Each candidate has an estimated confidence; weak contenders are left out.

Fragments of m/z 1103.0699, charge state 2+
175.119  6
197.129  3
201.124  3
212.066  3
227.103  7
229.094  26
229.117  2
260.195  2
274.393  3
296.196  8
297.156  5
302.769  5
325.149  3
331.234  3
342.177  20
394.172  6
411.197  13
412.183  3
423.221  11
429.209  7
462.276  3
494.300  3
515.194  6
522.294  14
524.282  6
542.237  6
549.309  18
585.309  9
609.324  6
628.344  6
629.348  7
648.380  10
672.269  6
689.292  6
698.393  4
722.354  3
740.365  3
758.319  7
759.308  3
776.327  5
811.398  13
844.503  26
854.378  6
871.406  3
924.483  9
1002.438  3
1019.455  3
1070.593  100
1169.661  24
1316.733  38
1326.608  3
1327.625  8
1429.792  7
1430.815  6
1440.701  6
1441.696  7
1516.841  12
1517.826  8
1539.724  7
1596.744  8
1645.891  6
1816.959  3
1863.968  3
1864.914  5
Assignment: NNLSMESIFVPEPVVSMAIK 0.99
PTMs: none
Chemical formula: C98H161N23O30S2
Monoisotopic mass: 2204.1221 Da
Error: +1.4 ppm
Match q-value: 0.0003
Source protein: Elongation factor G, mitochondrial (mEFG1, Q9VM33)
Fragment matches:
175.119  6 <none>
197.129  3 <VP internal>
201.124  3 <LS internal>
212.066  3 <b2-NH3>
227.103  7 <PE internal>
229.094  26 <b2>
229.117  2 <none>
260.195  2 <y2>
274.393  3 <none>
296.196  8 <PVV internal>
297.156  5 <none>
302.769  5 <none>
325.149  3 <b3-NH3>
331.234  3 <y3>
342.177  20 <b3>
394.172  6 <none>
411.197  13 <b4-H2O>
412.183  3 <b4-NH3>
423.221  11 <VPEP internal>
429.209  7 <b4>
462.276  3 <y4>
494.300  3 <none>
515.194  6 <none>
522.294  14 <PEPVV internal>
524.282  6 <none>
542.237  6 <b5-H2O>
549.309  18 <y5>
585.309  9 <PVVSMA internal>
609.324  6 <PEPVVS internal>
628.344  6 <none>
629.348  7 <none>
648.380  10 <y6>
672.269  6 <b6-NH3>
689.292  6 <b6>
698.393  4 <none>
722.354  3 <none>
740.365  3 <none>
758.319  7 <b7-H2O>
759.308  3 <b7-NH3>
776.327  5 <b7>
811.398  13 <none>
844.503  26 <y8>
854.378  6 <none>
871.406  3 <b8-H2O>
924.483  9 <none>
1002.438  3 <none>
1019.455  3 <b9-NH3>
1070.593  100 <y10>
1169.661  24 <y11>
1316.733  38 <y12>
1326.608  3 <none>
1327.625  8 <none>
1429.792  7 <none>
1430.815  6 <none>
1440.701  6 <b13-H2O>
1441.696  7 <b13-H2O+i>
1516.841  12 <y14>
1517.826  8 <none>
1539.724  7 <none>
1596.744  8 <none>
1645.891  6 <y15>
1816.959  3 <none>
1863.968  3 <y17>
1864.914  5 <none>

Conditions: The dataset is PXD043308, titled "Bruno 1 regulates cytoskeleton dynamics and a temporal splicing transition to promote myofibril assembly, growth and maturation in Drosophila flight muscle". Taxon: Drosophila melanogaster. Sample details: material: flight muscle. The enzyme used for digestion was trypsin. Run on Q Exactive HF, fragmented with HCD.